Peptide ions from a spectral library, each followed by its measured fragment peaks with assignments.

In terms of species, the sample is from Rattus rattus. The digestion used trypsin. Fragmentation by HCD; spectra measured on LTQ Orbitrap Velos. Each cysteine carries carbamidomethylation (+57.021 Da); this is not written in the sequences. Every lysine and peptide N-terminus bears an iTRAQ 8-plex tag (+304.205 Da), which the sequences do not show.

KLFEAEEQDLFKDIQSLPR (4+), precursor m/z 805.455
-----
* m/z 102.055 intensiteit 1042 imm(E)
* m/z 110.071 intensiteit 981
* m/z 136.077 intensiteit 952
* m/z 139.087 intensiteit 715
* m/z 141.094 intensiteit 2431
* m/z 143.101 intensiteit 2471
* m/z 145.103 intensiteit 1992
* m/z 147.109 intensiteit 1511
* m/z 149.116 intensiteit 659
* m/z 151.276 intensiteit 558
* m/z 159.104 intensiteit 833
* m/z 161.110 intensiteit 1744
* m/z 163.111 intensiteit 1299
* m/z 175.119 intensiteit 1864 y_1
* m/z 201.184 intensiteit 9209
* m/z 203.184 intensiteit 4422
* m/z 205.190 intensiteit 2956
* m/z 219.194 intensiteit 6735
* m/z 221.194 intensiteit 2809
* m/z 223.202 intensiteit 1349
* m/z 240.099 intensiteit 652
* m/z 255.146 intensiteit 2598 y_2-NH3
* m/z 272.172 intensiteit 5190 y_2
* m/z 305.209 intensiteit 2371 tag ion
* m/z 355.260 intensiteit 844
* m/z 368.758 intensiteit 842
* m/z 369.258 intensiteit 10000 b_1^2+
* m/z 385.255 intensiteit 1151 y_3
* m/z 404.278 intensiteit 2756
* m/z 411.804 intensiteit 1614
* m/z 423.767 intensiteit 624
* m/z 425.800 intensiteit 4011 b_2^2+
* m/z 433.305 intensiteit 928
* m/z 442.758 intensiteit 681
* m/z 445.121 intensiteit 1216
* m/z 448.732 intensiteit 605
* m/z 451.315 intensiteit 928
* m/z 472.289 intensiteit 2838 y_4
* m/z 485.336 intensiteit 2011
* m/z 494.032 intensiteit 640
* m/z 498.831 intensiteit 625
* m/z 499.334 intensiteit 2967 b_3^2+
* m/z 508.799 intensiteit 641
* m/z 517.360 intensiteit 1660
* m/z 544.294 intensiteit 2553
* m/z 549.856 intensiteit 1194
* m/z 563.855 intensiteit 6603 b_4^2+
* m/z 599.376 intensiteit 2790 b_5^2+
* m/z 600.348 intensiteit 2938 y_5
* m/z 604.397 intensiteit 648
* m/z 649.895 intensiteit 956
* m/z 663.391 intensiteit 808
* m/z 663.897 intensiteit 3853 b_6^2+
* m/z 704.414 intensiteit 1114 y_9^2+
* m/z 712.340 intensiteit 578
* m/z 713.431 intensiteit 6746 y_6
* m/z 717.488 intensiteit 705
* m/z 727.906 intensiteit 842
* m/z 728.419 intensiteit 3138 b_7^2+
* m/z 729.625 intensiteit 721
* m/z 737.506 intensiteit 1469 b_1
* m/z 751.458 intensiteit 789
* m/z 760.959 intensiteit 3932 y_10^2+
* m/z 792.450 intensiteit 1429 b_8^2+
* m/z 808.473 intensiteit 643
* m/z 811.456 intensiteit 612
* m/z 818.462 intensiteit 645 y_11^2+
* m/z 822.503 intensiteit 661
* m/z 828.457 intensiteit 4568 y_7
* m/z 836.148 intensiteit 754 b_13^3+
* m/z 836.473 intensiteit 2136 b_13^3+ M+1
* m/z 840.952 intensiteit 982 b_9-H2O^2+
* m/z 846.524 intensiteit 1227
* m/z 849.457 intensiteit 994
* m/z 849.960 intensiteit 5034 b_9^2+
* m/z 850.985 intensiteit 756
* m/z 879.496 intensiteit 1416
* m/z 906.500 intensiteit 598 b_10^2+
* m/z 956.576 intensiteit 837
* m/z 972.213 intensiteit 1487
* m/z 972.539 intensiteit 3067
* m/z 1000.889 intensiteit 990
* m/z 1016.589 intensiteit 822
* m/z 1018.546 intensiteit 621
* m/z 1019.271 intensiteit 858
* m/z 1019.889 intensiteit 690
* m/z 1020.898 intensiteit 843
* m/z 1022.574 intensiteit 901
* m/z 1042.599 intensiteit 949
* m/z 1047.076 intensiteit 1131 y_15^2+
* m/z 1047.548 intensiteit 740
* m/z 1115.641 intensiteit 739
* m/z 1126.723 intensiteit 860 b_4
* m/z 1216.712 intensiteit 1623
* m/z 1242.144 intensiteit 746
* m/z 1349.166 intensiteit 845
* m/z 1377.760 intensiteit 752
* m/z 1396.886 intensiteit 644
* m/z 1605.152 intensiteit 580
* m/z 1642.781 intensiteit 680
-----
Estimated probability: 0.99

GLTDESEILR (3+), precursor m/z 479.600
-----
* m/z 102.055 intensiteit 1532 imm(E)
* m/z 129.066 intensiteit 144
* m/z 139.087 intensiteit 124
* m/z 141.094 intensiteit 209
* m/z 143.101 intensiteit 196
* m/z 143.116 intensiteit 177
* m/z 145.108 intensiteit 251
* m/z 147.109 intensiteit 195
* m/z 149.116 intensiteit 119
* m/z 152.107 intensiteit 174
* m/z 153.108 intensiteit 654
* m/z 156.113 intensiteit 176
* m/z 158.092 intensiteit 280 y_1-NH3
* m/z 171.076 intensiteit 630
* m/z 171.113 intensiteit 142
* m/z 175.119 intensiteit 2935 y_1
* m/z 181.061 intensiteit 278
* m/z 185.056 intensiteit 240
* m/z 189.087 intensiteit 749 int(TD-CO)
* m/z 197.129 intensiteit 202 int(LT-H2O)
* m/z 199.071 intensiteit 955 int(TD-H2O)
* m/z 199.180 intensiteit 122 int(IL-CO)
* m/z 201.184 intensiteit 285
* m/z 203.184 intensiteit 157
* m/z 215.139 intensiteit 177 int(LT)
* m/z 217.082 intensiteit 2759 int(TD)
* m/z 219.194 intensiteit 262
* m/z 227.066 intensiteit 151 int(DE-H2O)
* m/z 227.175 intensiteit 156 int(IL)
* m/z 245.077 intensiteit 1052 int(DE)
* m/z 254.150 intensiteit 212
* m/z 265.682 intensiteit 719
* m/z 271.177 intensiteit 798 y_2-NH3
* m/z 279.680 intensiteit 668
* m/z 288.203 intensiteit 2302 y_2
* m/z 288.685 intensiteit 540
* m/z 301.201 intensiteit 891
* m/z 305.209 intensiteit 362 tag ion
* m/z 310.103 intensiteit 177
* m/z 312.155 intensiteit 199 int(LTD-H2O)
* m/z 314.098 intensiteit 184
* m/z 314.191 intensiteit 232
* m/z 323.195 intensiteit 286
* m/z 328.114 intensiteit 360 int(TDE-H2O)
* m/z 330.165 intensiteit 397 int(LTD)
* m/z 337.193 intensiteit 846
* m/z 346.125 intensiteit 401 int(TDE)
* m/z 361.229 intensiteit 311
* m/z 362.231 intensiteit 10000 b_1
* m/z 369.176 intensiteit 163
* m/z 379.258 intensiteit 160
* m/z 384.261 intensiteit 226 y_3-NH3
* m/z 392.709 intensiteit 121
* m/z 401.287 intensiteit 3760 y_3
* m/z 401.714 intensiteit 295
* m/z 413.205 intensiteit 220
* m/z 415.146 intensiteit 130
* m/z 422.214 intensiteit 191 y_7-H2O^2+
* m/z 436.228 intensiteit 232
* m/z 441.198 intensiteit 160
* m/z 443.142 intensiteit 211
* m/z 445.120 intensiteit 953
* m/z 445.231 intensiteit 123
* m/z 446.317 intensiteit 129
* m/z 447.320 intensiteit 3123 a_2
* m/z 461.152 intensiteit 174 int(DESE)
* m/z 461.590 intensiteit 165
* m/z 467.595 intensiteit 191
* m/z 474.315 intensiteit 225
* m/z 475.315 intensiteit 6968 b_2
* m/z 509.752 intensiteit 143
* m/z 512.319 intensiteit 602 y_4-H2O
* m/z 530.330 intensiteit 3162 y_4
* m/z 548.368 intensiteit 248 a_3
* m/z 551.256 intensiteit 124
* m/z 558.352 intensiteit 1167 b_3-H2O
* m/z 576.363 intensiteit 1111 b_3
* m/z 599.352 intensiteit 568 y_5-H2O
* m/z 617.361 intensiteit 7500 y_5
* m/z 632.387 intensiteit 120
* m/z 673.379 intensiteit 503 b_4-H2O
* m/z 691.389 intensiteit 3264 b_4
* m/z 710.383 intensiteit 292
* m/z 728.394 intensiteit 1891 y_6-H2O
* m/z 746.405 intensiteit 3560 y_6
* m/z 792.436 intensiteit 140 a_5
* m/z 802.422 intensiteit 154 b_5-H2O
* m/z 820.433 intensiteit 911 b_5
* m/z 825.411 intensiteit 191
* m/z 843.422 intensiteit 891 y_7-H2O
* m/z 861.432 intensiteit 3523 y_7
* m/z 871.434 intensiteit 118
* m/z 889.456 intensiteit 485 b_6-H2O
* m/z 907.464 intensiteit 139 b_6
* m/z 926.454 intensiteit 146
* m/z 944.468 intensiteit 420 y_8-H2O
* m/z 962.479 intensiteit 838 y_8
* m/z 1018.499 intensiteit 192 b_7-H2O
* m/z 1036.507 intensiteit 740 b_7
* m/z 1149.589 intensiteit 149 b_8
-----
Estimated probability: 0.99

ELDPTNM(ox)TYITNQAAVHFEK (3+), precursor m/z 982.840
-----
* m/z 101.071 intensiteit 393 imm(Q)
* m/z 110.071 intensiteit 3159 imm(H)
* m/z 136.076 intensiteit 2622 imm(Y)
* m/z 139.086 intensiteit 549
* m/z 141.094 intensiteit 892
* m/z 143.101 intensiteit 1000
* m/z 145.108 intensiteit 991
* m/z 147.109 intensiteit 807
* m/z 149.117 intensiteit 468
* m/z 157.097 intensiteit 329
* m/z 159.104 intensiteit 491
* m/z 161.110 intensiteit 457
* m/z 163.111 intensiteit 504
* m/z 165.117 intensiteit 191
* m/z 166.061 intensiteit 278
* m/z 171.113 intensiteit 354 int(AV)
* m/z 181.097 intensiteit 396 int(PT-H2O)
* m/z 187.126 intensiteit 194
* m/z 198.086 intensiteit 395 int(TN-H2O)
* m/z 199.109 intensiteit 244 int(PT)
* m/z 200.102 intensiteit 193 int(QA)
* m/z 201.184 intensiteit 3740
* m/z 203.184 intensiteit 1996
* m/z 205.191 intensiteit 1125
* m/z 212.114 intensiteit 242
* m/z 215.139 intensiteit 439 int(IT)
* m/z 216.098 intensiteit 546 int(TN)
* m/z 219.194 intensiteit 1531
* m/z 221.194 intensiteit 984
* m/z 223.201 intensiteit 453
* m/z 226.082 intensiteit 324
* m/z 226.118 intensiteit 283
* m/z 231.080 intensiteit 328
* m/z 237.119 intensiteit 323 int(TY-CO)
* m/z 237.138 intensiteit 376
* m/z 243.109 intensiteit 611 int(NQ)
* m/z 247.107 intensiteit 188 int(TY-H2O)
* m/z 249.159 intensiteit 435
* m/z 257.140 intensiteit 867 int(HF-CO)
* m/z 262.086 intensiteit 438 int(NM(ox))
* m/z 265.117 intensiteit 204 int(TY)
* m/z 285.135 intensiteit 1147 int(HF)
* m/z 295.141 intensiteit 609 int(PTN-H2O)
* m/z 296.122 intensiteit 189
* m/z 297.122 intensiteit 199
* m/z 299.137 intensiteit 252
* m/z 305.210 intensiteit 877 tag ion
* m/z 308.173 intensiteit 395 int(AVH)
* m/z 313.151 intensiteit 888 int(PTN)
* m/z 314.149 intensiteit 385 int(NQA)
* m/z 330.148 intensiteit 202
* m/z 344.158 intensiteit 464 int(TNQ)
* m/z 345.124 intensiteit 586
* m/z 376.247 intensiteit 582
* m/z 384.205 intensiteit 246 int(VHF)
* m/z 396.159 intensiteit 342
* m/z 406.257 intensiteit 477 a_1
* m/z 415.195 intensiteit 354 int(TNQA)
* m/z 421.730 intensiteit 289
* m/z 432.190 intensiteit 215
* m/z 432.744 intensiteit 856 y_4^2+
* m/z 434.252 intensiteit 5034 b_1
* m/z 445.127 intensiteit 200
* m/z 445.267 intensiteit 2710
* m/z 451.315 intensiteit 1945 y_1
* m/z 460.183 intensiteit 264 int(PTNM(ox))
* m/z 478.749 intensiteit 259
* m/z 486.230 intensiteit 270
* m/z 519.342 intensiteit 646 a_2
* m/z 526.193 intensiteit 354 int(NM(ox)TY)
* m/z 529.275 intensiteit 303
* m/z 543.222 intensiteit 325
* m/z 547.337 intensiteit 2042 b_2
* m/z 548.330 intensiteit 266
* m/z 548.381 intensiteit 269
* m/z 557.285 intensiteit 281
* m/z 560.289 intensiteit 187
* m/z 561.279 intensiteit 809
* m/z 562.344 intensiteit 543 y_2-H2O
* m/z 570.794 intensiteit 213
* m/z 580.358 intensiteit 1411 y_2
* m/z 594.320 intensiteit 297
* m/z 644.353 intensiteit 594 b_3-H2O
* m/z 646.308 intensiteit 354
* m/z 661.361 intensiteit 592
* m/z 662.363 intensiteit 10000 b_3
* m/z 677.355 intensiteit 222
* m/z 727.426 intensiteit 1731 y_3
* m/z 759.410 intensiteit 249 b_4
* m/z 823.421 intensiteit 721
* m/z 842.454 intensiteit 630 b_5-H2O
* m/z 860.461 intensiteit 958 b_5
* m/z 864.486 intensiteit 1088 y_4
* m/z 888.508 intensiteit 190
* m/z 922.489 intensiteit 491
* m/z 963.544 intensiteit 327 y_5
* m/z 974.509 intensiteit 1148 b_6
* m/z 1140.577 intensiteit 213
* m/z 1141.569 intensiteit 213
* m/z 1507.565 intensiteit 365
-----
Estimated probability: 0.99

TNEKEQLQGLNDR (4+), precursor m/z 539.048
-----
* m/z 101.071 intensiteit 1356 imm(Q)
* m/z 102.055 intensiteit 3081 imm(E)
* m/z 110.071 intensiteit 1462
* m/z 112.087 intensiteit 732 imm(R-NH3)
* m/z 129.066 intensiteit 1356
* m/z 139.087 intensiteit 1336
* m/z 141.094 intensiteit 2169
* m/z 143.101 intensiteit 2771
* m/z 145.103 intensiteit 2602
* m/z 147.109 intensiteit 2451
* m/z 149.116 intensiteit 1265
* m/z 153.108 intensiteit 3096
* m/z 158.092 intensiteit 1165 y_1-NH3
* m/z 159.104 intensiteit 1037
* m/z 161.111 intensiteit 907
* m/z 163.111 intensiteit 949
* m/z 175.119 intensiteit 7634 y_1
* m/z 194.626 intensiteit 724
* m/z 201.184 intensiteit 6679
* m/z 203.184 intensiteit 3728
* m/z 205.190 intensiteit 1640
* m/z 219.194 intensiteit 5752
* m/z 221.194 intensiteit 3195
* m/z 223.201 intensiteit 1576
* m/z 240.098 intensiteit 1369
* m/z 242.150 intensiteit 728
* m/z 255.145 intensiteit 843
* m/z 276.167 intensiteit 7178
* m/z 288.203 intensiteit 1487
* m/z 305.209 intensiteit 4368 tag ion
* m/z 342.674 intensiteit 911 y_6-H2O^2+
* m/z 362.232 intensiteit 1007
* m/z 369.258 intensiteit 1691
* m/z 370.135 intensiteit 647
* m/z 376.248 intensiteit 1600
* m/z 387.163 intensiteit 1496 y_3-NH3
* m/z 388.251 intensiteit 2346
* m/z 404.188 intensiteit 2101 y_3
* m/z 404.279 intensiteit 684
* m/z 406.256 intensiteit 2032 b_1
* m/z 418.294 intensiteit 2073
* m/z 419.252 intensiteit 769
* m/z 444.765 intensiteit 4710
* m/z 445.120 intensiteit 1758
* m/z 445.792 intensiteit 710
* m/z 451.315 intensiteit 3666
* m/z 468.275 intensiteit 2374
* m/z 502.289 intensiteit 957 y_10^3+
* m/z 511.316 intensiteit 734
* m/z 517.272 intensiteit 1585 y_4
* m/z 517.361 intensiteit 927
* m/z 520.298 intensiteit 3872 b_2
* m/z 522.353 intensiteit 1410
* m/z 527.324 intensiteit 1463
* m/z 532.812 intensiteit 980 b_4-NH3^2+
* m/z 541.322 intensiteit 6420 b_4^2+
* m/z 557.270 intensiteit 710 y_5-NH3
* m/z 557.837 intensiteit 925
* m/z 562.346 intensiteit 1118
* m/z 574.294 intensiteit 10000 y_5
* m/z 591.848 intensiteit 1178
* m/z 605.844 intensiteit 3842 b_5^2+
* m/z 614.358 intensiteit 705
* m/z 616.431 intensiteit 774
* m/z 621.351 intensiteit 714 a_3
* m/z 628.340 intensiteit 696
* m/z 648.358 intensiteit 690
* m/z 649.341 intensiteit 2509 b_3
* m/z 654.881 intensiteit 2160
* m/z 655.381 intensiteit 2800
* m/z 660.369 intensiteit 1087
* m/z 666.370 intensiteit 2632
* m/z 669.874 intensiteit 4335 b_6^2+
* m/z 680.421 intensiteit 1030
* m/z 684.341 intensiteit 1366 y_6-H2O
* m/z 685.328 intensiteit 3574 y_6-NH3
* m/z 697.891 intensiteit 913
* m/z 702.353 intensiteit 5545 y_6
* m/z 722.358 intensiteit 3173
* m/z 724.915 intensiteit 705
* m/z 725.927 intensiteit 911
* m/z 726.424 intensiteit 1142 b_7^2+
* m/z 734.426 intensiteit 657
* m/z 734.932 intensiteit 903
* m/z 736.935 intensiteit 680
* m/z 773.458 intensiteit 2714
* m/z 775.403 intensiteit 675
* m/z 777.430 intensiteit 729
* m/z 790.428 intensiteit 1020 b_8^2+
* m/z 802.494 intensiteit 2628
* m/z 815.438 intensiteit 3038 y_7
* m/z 821.428 intensiteit 1575
* m/z 876.460 intensiteit 1761
* m/z 877.458 intensiteit 1802
* m/z 926.472 intensiteit 797 y_8-NH3
* m/z 933.557 intensiteit 719
* m/z 935.533 intensiteit 795
* m/z 943.506 intensiteit 682 y_8
* m/z 1004.550 intensiteit 775
* m/z 1034.539 intensiteit 665
-----
Estimated probability: 0.99

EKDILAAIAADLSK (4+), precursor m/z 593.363
-----
* m/z 102.055 intensiteit 169 imm(E)
* m/z 110.071 intensiteit 159
* m/z 129.103 intensiteit 147
* m/z 133.086 intensiteit 240
* m/z 136.077 intensiteit 118
* m/z 139.086 intensiteit 196
* m/z 141.094 intensiteit 328
* m/z 143.082 intensiteit 297 int(AA)
* m/z 143.101 intensiteit 294
* m/z 145.101 intensiteit 465
* m/z 147.109 intensiteit 354
* m/z 149.117 intensiteit 222
* m/z 153.109 intensiteit 157
* m/z 157.133 intensiteit 314 int(LA-CO)
* m/z 159.106 intensiteit 130
* m/z 163.111 intensiteit 150
* m/z 175.119 intensiteit 159
* m/z 177.112 intensiteit 164
* m/z 185.129 intensiteit 466 int(LA)
* m/z 187.072 intensiteit 148 int(AD)
* m/z 187.127 intensiteit 136
* m/z 201.124 intensiteit 848 int(LS)
* m/z 201.184 intensiteit 1609
* m/z 203.183 intensiteit 797
* m/z 205.190 intensiteit 478
* m/z 219.194 intensiteit 1454
* m/z 221.194 intensiteit 785
* m/z 223.201 intensiteit 346
* m/z 229.118 intensiteit 208 int(DI)
* m/z 233.132 intensiteit 137
* m/z 256.165 intensiteit 225 int(LAA)
* m/z 258.108 intensiteit 600 int(AAD)
* m/z 269.676 intensiteit 283 y_2^2+
* m/z 298.138 intensiteit 134
* m/z 302.152 intensiteit 133
* m/z 305.210 intensiteit 572 tag ion
* m/z 320.164 intensiteit 215
* m/z 327.863 intensiteit 313
* m/z 356.226 intensiteit 284
* m/z 365.558 intensiteit 543
* m/z 371.191 intensiteit 162 int(IAAD)
* m/z 403.252 intensiteit 718
* m/z 418.296 intensiteit 135
* m/z 426.933 intensiteit 471
* m/z 429.089 intensiteit 266
* m/z 433.780 intensiteit 230 b_2^2+
* m/z 434.251 intensiteit 373 b_1
* m/z 445.120 intensiteit 1946
* m/z 450.316 intensiteit 136
* m/z 451.315 intensiteit 2979 y_1
* m/z 482.285 intensiteit 133 b_3-H2O^2+
* m/z 490.790 intensiteit 447
* m/z 491.291 intensiteit 6157 b_3^2+
* m/z 520.342 intensiteit 214 y_2-H2O
* m/z 533.841 intensiteit 186
* m/z 537.351 intensiteit 145
* m/z 538.347 intensiteit 4744 y_2
* m/z 538.820 intensiteit 199
* m/z 547.336 intensiteit 709
* m/z 547.833 intensiteit 5752 b_4^2+
* m/z 553.881 intensiteit 125
* m/z 590.382 intensiteit 763
* m/z 595.372 intensiteit 238 b_5-H2O^2+
* m/z 603.881 intensiteit 411
* m/z 604.376 intensiteit 5693 b_5^2+
* m/z 625.897 intensiteit 470
* m/z 633.421 intensiteit 128 y_3-H2O
* m/z 639.398 intensiteit 698
* m/z 639.894 intensiteit 9199 b_6^2+
* m/z 651.434 intensiteit 777 y_3
* m/z 661.416 intensiteit 611 int(KDI)
* m/z 674.914 intensiteit 889
* m/z 675.413 intensiteit 10000 b_7^2+
* m/z 677.371 intensiteit 174
* m/z 695.433 intensiteit 145 y_11^2+
* m/z 717.958 intensiteit 224
* m/z 718.456 intensiteit 234
* m/z 731.467 intensiteit 147
* m/z 731.956 intensiteit 1226 b_8^2+
* m/z 753.407 intensiteit 120
* m/z 766.460 intensiteit 779 y_4
* m/z 789.447 intensiteit 135
* m/z 833.467 intensiteit 206
* m/z 837.493 intensiteit 465 y_5
* m/z 859.999 intensiteit 233
* m/z 860.505 intensiteit 445 b_11^2+
* m/z 862.507 intensiteit 129
* m/z 877.503 intensiteit 164
* m/z 880.497 intensiteit 298
* m/z 903.534 intensiteit 130
* m/z 908.540 intensiteit 155 y_6
* m/z 921.532 intensiteit 150
* m/z 965.540 intensiteit 151
* m/z 966.526 intensiteit 133
* m/z 974.586 intensiteit 181
* m/z 981.572 intensiteit 203 b_3
* m/z 1009.579 intensiteit 160
* m/z 1045.616 intensiteit 335
* m/z 1131.651 intensiteit 140
* m/z 1207.722 intensiteit 117
-----
Estimated probability: 0.99

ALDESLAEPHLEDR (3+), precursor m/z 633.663
-----
* m/z 102.055 intensiteit 912 imm(E)
* m/z 107.385 intensiteit 202
* m/z 110.071 intensiteit 233 imm(H)
* m/z 141.094 intensiteit 125
* m/z 143.101 intensiteit 130
* m/z 145.108 intensiteit 175
* m/z 147.109 intensiteit 153
* m/z 157.134 intensiteit 177 int(LA-CO)
* m/z 166.061 intensiteit 295
* m/z 173.092 intensiteit 143 int(AE-CO)
* m/z 173.129 intensiteit 228 int(SL-CO)
* m/z 175.119 intensiteit 1832 y_1
* m/z 185.129 intensiteit 269 int(LA)
* m/z 199.071 intensiteit 221 int(ES-H2O)
* m/z 201.087 intensiteit 510 int(AE)
* m/z 201.124 intensiteit 163 int(SL)
* m/z 201.184 intensiteit 362
* m/z 203.183 intensiteit 154
* m/z 207.124 intensiteit 452 int(PH-CO)
* m/z 217.082 intensiteit 166 int(ES)
* m/z 219.194 intensiteit 280
* m/z 221.194 intensiteit 169
* m/z 229.119 intensiteit 220 int(LD)
* m/z 235.119 intensiteit 1214 int(PH)
* m/z 245.077 intensiteit 441 int(DE)
* m/z 290.146 intensiteit 1246 y_2
* m/z 300.156 intensiteit 155
* m/z 302.682 intensiteit 191
* m/z 305.209 intensiteit 302 tag ion
* m/z 314.098 intensiteit 522 int(DES-H2O)
* m/z 332.109 intensiteit 182 int(DES)
* m/z 335.170 intensiteit 2445 y_5^2+
* m/z 340.162 intensiteit 473
* m/z 348.204 intensiteit 135 int(PHL)
* m/z 358.161 intensiteit 135 int(LDE)
* m/z 367.204 intensiteit 414
* m/z 374.690 intensiteit 292 y_6-H2O^2+
* m/z 376.247 intensiteit 2042 b_1
* m/z 383.695 intensiteit 5645 y_6^2+
* m/z 387.718 intensiteit 134
* m/z 396.722 intensiteit 247
* m/z 401.715 intensiteit 1586
* m/z 410.225 intensiteit 139
* m/z 410.720 intensiteit 1019
* m/z 419.189 intensiteit 995 y_3
* m/z 427.183 intensiteit 188
* m/z 429.088 intensiteit 119
* m/z 439.211 intensiteit 1141 y_7-H2O^2+
* m/z 444.259 intensiteit 202
* m/z 445.120 intensiteit 1301
* m/z 451.317 intensiteit 187
* m/z 458.256 intensiteit 1096
* m/z 461.336 intensiteit 118 a_2
* m/z 465.724 intensiteit 174
* m/z 467.262 intensiteit 257
* m/z 477.245 intensiteit 233 int(EPHL)
* m/z 483.736 intensiteit 420 y_8^2+
* m/z 489.331 intensiteit 1624 b_2
* m/z 502.781 intensiteit 249
* m/z 532.273 intensiteit 2473 y_4
* m/z 540.276 intensiteit 217 y_9^2+
* m/z 548.323 intensiteit 398
* m/z 583.794 intensiteit 211 y_10^2+
* m/z 592.273 intensiteit 399 int(PHLED)
* m/z 603.358 intensiteit 156
* m/z 604.357 intensiteit 2991 b_3
* m/z 609.301 intensiteit 132
* m/z 627.658 intensiteit 299 prec-H2O^3+
* m/z 669.332 intensiteit 1578 y_5
* m/z 684.357 intensiteit 430 b_10^2+
* m/z 705.405 intensiteit 177 a_4
* m/z 706.343 intensiteit 206
* m/z 719.387 intensiteit 335
* m/z 733.400 intensiteit 2396 b_4
* m/z 740.898 intensiteit 118 b_11^2+
* m/z 748.372 intensiteit 208 y_6-H2O
* m/z 749.359 intensiteit 340 y_6-NH3
* m/z 766.383 intensiteit 10000 y_6
* m/z 792.439 intensiteit 300 a_5
* m/z 801.422 intensiteit 182
* m/z 802.421 intensiteit 3828 b_5-H2O
* m/z 805.421 intensiteit 224 b_12^2+
* m/z 819.427 intensiteit 291
* m/z 820.432 intensiteit 4949 b_5
* m/z 862.932 intensiteit 145 b_13^2+
* m/z 877.417 intensiteit 703 y_7-H2O
* m/z 895.427 intensiteit 1936 y_7
* m/z 905.523 intensiteit 352 a_6
* m/z 906.538 intensiteit 117 a_6 M+1
* m/z 915.507 intensiteit 801 b_6-H2O
* m/z 930.440 intensiteit 171
* m/z 933.517 intensiteit 1853 b_6
* m/z 948.453 intensiteit 171 y_8-H2O
* m/z 962.490 intensiteit 205
* m/z 966.463 intensiteit 3259 y_8
* m/z 1004.553 intensiteit 1764 b_7
* m/z 1079.547 intensiteit 543 y_9
* m/z 1105.602 intensiteit 169 a_8
* m/z 1133.596 intensiteit 1648 b_8
* m/z 1166.577 intensiteit 345 y_10
-----
Estimated probability: 0.99